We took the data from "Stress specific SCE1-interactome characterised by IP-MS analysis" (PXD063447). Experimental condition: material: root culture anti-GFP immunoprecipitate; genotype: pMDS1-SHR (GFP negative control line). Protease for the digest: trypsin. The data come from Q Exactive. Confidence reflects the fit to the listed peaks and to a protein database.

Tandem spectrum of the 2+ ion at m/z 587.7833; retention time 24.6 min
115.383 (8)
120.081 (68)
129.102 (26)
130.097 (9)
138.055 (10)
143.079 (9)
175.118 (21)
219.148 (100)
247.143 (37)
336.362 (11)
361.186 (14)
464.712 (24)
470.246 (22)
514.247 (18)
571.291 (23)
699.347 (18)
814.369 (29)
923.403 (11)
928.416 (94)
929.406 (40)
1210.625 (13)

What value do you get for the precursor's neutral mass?
Multiplying (m/z − 1.00728) by 2 gives a neutral mass of 1173.552 Da.

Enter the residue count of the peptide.
Its length is 10 residues.

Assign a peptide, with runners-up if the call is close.
FVNDQTASHR
Certainty: secure, 99%

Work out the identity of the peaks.
  175.118 y1
  470.246 y4
  571.291 y5
  699.347 y6
  814.369 y7
  928.416 y8
  464.712 y8++
  514.247 y9++
  247.143 b2
  361.186 b3
  219.148 a2
  120.081 F immonium
  929.406 y8 isotope